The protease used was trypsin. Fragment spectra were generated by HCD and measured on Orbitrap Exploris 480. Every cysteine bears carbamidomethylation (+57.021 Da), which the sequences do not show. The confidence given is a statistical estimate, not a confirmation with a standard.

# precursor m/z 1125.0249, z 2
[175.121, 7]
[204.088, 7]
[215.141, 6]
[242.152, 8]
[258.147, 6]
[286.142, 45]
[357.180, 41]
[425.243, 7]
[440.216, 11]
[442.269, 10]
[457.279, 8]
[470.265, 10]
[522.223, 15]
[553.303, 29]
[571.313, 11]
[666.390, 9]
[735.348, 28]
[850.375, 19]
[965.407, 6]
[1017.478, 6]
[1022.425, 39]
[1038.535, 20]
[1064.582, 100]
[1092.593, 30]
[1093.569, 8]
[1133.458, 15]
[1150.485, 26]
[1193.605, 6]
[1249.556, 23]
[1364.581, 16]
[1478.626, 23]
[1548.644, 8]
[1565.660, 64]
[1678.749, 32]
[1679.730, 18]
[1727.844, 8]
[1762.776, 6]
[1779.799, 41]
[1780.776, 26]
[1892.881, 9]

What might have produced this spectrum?
DGLALTLSNDVQGDDGRPAYGD (high, 99%)

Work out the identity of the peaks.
[(215.14, "int(LT)"), (242.15, "int(GLA)"), (258.15, "a3"), (286.14, "b3"), (357.18, "b4"), (442.27, "a5"), (470.27, "b5"), (522.22, "y5"), (553.30, "b6-H2O"), (571.31, "b6"), (666.39, "b7-H2O"), (735.35, "y7"), (850.38, "y8"), (965.41, "y9"), (1022.43, "y10"), (1133.46, "y11-NH3"), (1150.49, "y11"), (1249.56, "y12"), (1364.58, "y13"), (1478.63, "y14"), (1548.64, "y15-NH3"), (1565.66, "y15"), (1678.75, "y16"), (1727.84, "b17"), (1762.78, "y17-NH3"), (1779.80, "y17"), (1892.88, "y18")]

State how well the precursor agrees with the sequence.
The expected m/z is 1125.0195, making the error +4.8 ppm.